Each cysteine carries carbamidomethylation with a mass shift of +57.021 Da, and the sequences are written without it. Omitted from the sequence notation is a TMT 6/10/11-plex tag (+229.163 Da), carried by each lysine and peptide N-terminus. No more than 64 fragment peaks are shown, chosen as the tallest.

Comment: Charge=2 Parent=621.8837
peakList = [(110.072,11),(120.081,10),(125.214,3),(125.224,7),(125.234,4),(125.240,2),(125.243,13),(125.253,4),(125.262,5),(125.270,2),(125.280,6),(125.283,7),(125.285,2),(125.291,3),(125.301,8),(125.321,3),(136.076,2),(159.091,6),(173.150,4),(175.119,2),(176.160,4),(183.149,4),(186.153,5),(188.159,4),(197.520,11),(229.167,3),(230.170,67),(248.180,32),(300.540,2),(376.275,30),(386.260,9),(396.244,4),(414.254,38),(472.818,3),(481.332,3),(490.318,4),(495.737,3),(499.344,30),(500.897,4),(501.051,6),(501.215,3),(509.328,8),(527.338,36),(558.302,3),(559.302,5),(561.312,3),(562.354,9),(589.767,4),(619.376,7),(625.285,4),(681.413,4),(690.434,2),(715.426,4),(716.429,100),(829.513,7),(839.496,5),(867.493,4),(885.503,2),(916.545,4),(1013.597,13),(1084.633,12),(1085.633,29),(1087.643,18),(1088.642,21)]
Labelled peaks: 376.28 = y1, 562.35 = y2, 619.38 = y3, 716.43 = y4, 829.51 = y5, 916.55 = y6, 414.25 = b2, 527.34 = b3, 681.41 = b5, 867.49 = b6, 396.24 = b2-H2O, 509.33 = b3-H2O, 386.26 = a2, 499.34 = a3, 839.50 = a6, 159.09 = imm(W), 230.17 = whole tag
Peptide: PSLPGWK, probability 99%
Chemical formula: C54[13C]8H97N11[15N]2O13
Monoisotopic mass: 1241.7538 Da
Error: -0.8 ppm
Bonds covered: 6 of 6
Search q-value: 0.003
Order taken from the database: none

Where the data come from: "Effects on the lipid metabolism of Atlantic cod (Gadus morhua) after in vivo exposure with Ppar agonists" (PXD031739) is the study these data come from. Sample: Gadus morhua. Conditions of this sample: material: liver. Enzyme: trypsin. Instrument: Q Exactive; fragmentation: HCD.